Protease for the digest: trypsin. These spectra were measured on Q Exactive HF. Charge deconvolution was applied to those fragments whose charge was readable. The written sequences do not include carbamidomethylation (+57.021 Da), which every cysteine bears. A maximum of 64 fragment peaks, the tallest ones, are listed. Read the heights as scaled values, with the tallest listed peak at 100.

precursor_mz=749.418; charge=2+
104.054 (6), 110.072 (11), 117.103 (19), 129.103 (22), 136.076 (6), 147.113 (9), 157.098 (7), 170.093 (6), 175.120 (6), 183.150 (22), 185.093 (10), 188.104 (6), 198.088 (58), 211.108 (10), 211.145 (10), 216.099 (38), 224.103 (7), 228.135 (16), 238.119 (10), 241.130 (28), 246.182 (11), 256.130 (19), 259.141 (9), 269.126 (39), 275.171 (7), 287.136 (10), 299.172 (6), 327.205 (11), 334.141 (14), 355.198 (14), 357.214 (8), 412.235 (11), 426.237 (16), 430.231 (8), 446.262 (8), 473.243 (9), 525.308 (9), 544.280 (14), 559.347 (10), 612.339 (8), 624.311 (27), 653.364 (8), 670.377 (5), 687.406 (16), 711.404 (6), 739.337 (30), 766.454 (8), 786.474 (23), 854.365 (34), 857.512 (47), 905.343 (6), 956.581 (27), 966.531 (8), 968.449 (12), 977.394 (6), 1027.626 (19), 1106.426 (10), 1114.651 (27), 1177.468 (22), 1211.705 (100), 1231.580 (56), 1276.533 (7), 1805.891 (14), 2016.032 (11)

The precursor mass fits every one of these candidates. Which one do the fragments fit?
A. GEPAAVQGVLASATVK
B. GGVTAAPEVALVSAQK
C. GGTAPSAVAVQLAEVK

C, i.e. GGTAPSAVAVQLAEVK. Tally of matched b and y ions: 2 for A, 3 for B and 13 for C.

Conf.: near certain, 99%
Labelled peaks:
129.103	y1-18
147.113	y1
157.098	internal-PS-28
185.093	internal-PS
188.104	a3
198.088	b3-18
216.099	b3
228.135	internal-VQ
238.119	internal-APS-18
246.182	y2
256.130	internal-APS
259.141	a4
269.126	b4-18
287.136	b4
299.172	internal-AVQ
355.198	internal-PSAV
357.214	y3-18
426.237	internal-PSAVA
446.262	y4
525.308	internal-PSAVAV
559.347	y5
670.377	y6-17
687.406	y6
786.474	y7
857.512	y8
956.581	y9
1027.626	y10
1114.651	y11
1211.705	y12